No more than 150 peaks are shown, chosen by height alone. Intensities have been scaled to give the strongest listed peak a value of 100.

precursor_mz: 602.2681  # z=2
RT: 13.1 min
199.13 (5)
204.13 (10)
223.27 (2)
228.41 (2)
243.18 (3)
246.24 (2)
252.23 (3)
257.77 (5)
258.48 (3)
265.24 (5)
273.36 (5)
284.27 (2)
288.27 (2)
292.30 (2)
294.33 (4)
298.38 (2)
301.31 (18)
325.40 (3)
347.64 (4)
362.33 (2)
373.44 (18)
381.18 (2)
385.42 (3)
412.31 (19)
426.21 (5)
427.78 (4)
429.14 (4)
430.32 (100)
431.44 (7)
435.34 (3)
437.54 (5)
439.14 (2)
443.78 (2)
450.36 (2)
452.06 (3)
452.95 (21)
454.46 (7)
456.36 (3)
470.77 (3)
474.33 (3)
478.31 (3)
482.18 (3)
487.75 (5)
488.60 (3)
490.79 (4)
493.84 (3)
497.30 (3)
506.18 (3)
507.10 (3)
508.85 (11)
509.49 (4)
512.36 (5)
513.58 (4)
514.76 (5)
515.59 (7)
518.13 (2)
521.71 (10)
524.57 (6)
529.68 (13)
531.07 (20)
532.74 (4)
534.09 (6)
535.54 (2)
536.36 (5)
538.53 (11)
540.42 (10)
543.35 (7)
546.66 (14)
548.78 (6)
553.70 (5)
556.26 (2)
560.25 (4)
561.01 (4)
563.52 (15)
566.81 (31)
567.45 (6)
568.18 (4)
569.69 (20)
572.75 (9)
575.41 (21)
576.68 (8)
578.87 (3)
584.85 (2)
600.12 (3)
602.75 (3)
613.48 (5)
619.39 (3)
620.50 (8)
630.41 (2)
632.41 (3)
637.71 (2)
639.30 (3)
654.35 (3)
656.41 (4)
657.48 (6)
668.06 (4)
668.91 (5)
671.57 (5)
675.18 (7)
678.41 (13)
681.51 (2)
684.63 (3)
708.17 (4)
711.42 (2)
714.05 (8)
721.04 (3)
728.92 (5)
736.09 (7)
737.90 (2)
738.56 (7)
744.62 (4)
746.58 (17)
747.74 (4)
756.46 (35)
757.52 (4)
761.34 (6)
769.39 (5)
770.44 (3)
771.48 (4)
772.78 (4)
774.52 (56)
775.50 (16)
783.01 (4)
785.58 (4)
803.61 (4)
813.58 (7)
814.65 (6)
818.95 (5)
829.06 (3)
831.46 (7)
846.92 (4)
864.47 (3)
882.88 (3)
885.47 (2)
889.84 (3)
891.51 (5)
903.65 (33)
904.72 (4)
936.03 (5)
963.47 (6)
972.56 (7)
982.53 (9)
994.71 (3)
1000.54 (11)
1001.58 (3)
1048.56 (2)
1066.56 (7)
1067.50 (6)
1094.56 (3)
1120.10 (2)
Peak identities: -
First choice: no confident match

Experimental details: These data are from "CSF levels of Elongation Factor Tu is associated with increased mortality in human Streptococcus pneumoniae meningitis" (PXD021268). Source organism: Homo sapiens. Sample conditions: material: cerebrospinal fluid; clinical group: pneumococcal meningitis; time: hospital admission, before antibiotics. The digestion used trypsin. Fragmentation was carried out by CID, with LTQ Orbitrap as the instrument. Fragment m/z values are accurate only to about 0.5.